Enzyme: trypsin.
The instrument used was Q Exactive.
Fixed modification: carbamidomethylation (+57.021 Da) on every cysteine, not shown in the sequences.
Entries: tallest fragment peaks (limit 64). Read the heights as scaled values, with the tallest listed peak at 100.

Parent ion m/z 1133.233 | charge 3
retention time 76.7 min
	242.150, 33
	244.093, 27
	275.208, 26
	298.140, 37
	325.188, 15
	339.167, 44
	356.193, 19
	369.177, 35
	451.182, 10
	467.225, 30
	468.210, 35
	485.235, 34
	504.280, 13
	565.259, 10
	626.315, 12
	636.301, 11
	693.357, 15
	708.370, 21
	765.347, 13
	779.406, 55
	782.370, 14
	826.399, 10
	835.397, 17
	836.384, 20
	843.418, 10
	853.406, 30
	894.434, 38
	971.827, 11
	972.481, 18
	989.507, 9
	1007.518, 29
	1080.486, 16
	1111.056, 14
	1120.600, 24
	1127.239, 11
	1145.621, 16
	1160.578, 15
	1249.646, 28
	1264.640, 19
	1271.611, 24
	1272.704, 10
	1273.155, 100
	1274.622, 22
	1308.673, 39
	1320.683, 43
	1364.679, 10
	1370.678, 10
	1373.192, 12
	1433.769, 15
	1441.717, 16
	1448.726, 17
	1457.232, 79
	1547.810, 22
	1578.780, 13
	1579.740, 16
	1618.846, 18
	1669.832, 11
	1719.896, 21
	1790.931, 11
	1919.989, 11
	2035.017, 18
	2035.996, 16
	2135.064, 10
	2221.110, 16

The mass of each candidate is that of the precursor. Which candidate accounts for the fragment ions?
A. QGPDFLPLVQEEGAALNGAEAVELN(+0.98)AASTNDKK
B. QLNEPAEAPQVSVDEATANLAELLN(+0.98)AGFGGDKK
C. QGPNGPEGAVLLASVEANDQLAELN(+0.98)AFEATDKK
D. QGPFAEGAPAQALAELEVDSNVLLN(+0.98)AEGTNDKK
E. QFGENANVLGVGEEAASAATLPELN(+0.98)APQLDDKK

It is B, QLNEPAEAPQVSVDEATANLAELLN(+0.98)AGFGGDKK. Counting the matched b and y ions gives 4 for A, 29 for B, 2 for C, 4 for D and 2 for E.

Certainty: 99%
Peak annotations: [(1273.155, "y25 2+"), (1457.232, "y29 2+"), (779.406, "y8"), (339.167, "b3-NH3"), (1320.683, "y13"), (1308.673, "y26 2+"), (894.434, "y9"), (298.140, "int. EPA"), (468.210, "b4-NH3"), (369.177, "int. PAEA"), (485.235, "b4"), (242.150, "b2"), (467.225, "b4-H2O"), (853.406, "b8"), (1007.518, "y10"), (1249.646, "y12"), (244.093, "int. NE"), (275.208, "y2"), (1120.600, "y11"), (1547.810, "y15"), (708.370, "y7"), (1719.896, "y17"), (836.384, "b8-NH3"), (356.193, "b3"), (1618.846, "y16"), (2035.017, "y20"), (835.397, "b8-H2O"), (1448.726, "y29-NH3 2+"), (2035.996, "y20 isotope"), (2221.110, "y22"), (325.188, "int. PQV"), (1433.769, "y14"), (1160.578, "y23 2+"), (782.370, "b7"), (1111.056, "y22 2+"), (1578.780, "y31 2+"), (765.347, "b7-NH3"), (504.280, "y5"), (626.315, "int. PQVSVD"), (1373.192, "y27 2+"), (1919.989, "y19"), (636.301, "b6-NH3"), (1127.239, "prec-H2O 3+"), (1790.931, "y18"), (565.259, "b5-NH3"), (1364.679, "y27-NH3 2+"), (989.507, "y10-H2O")]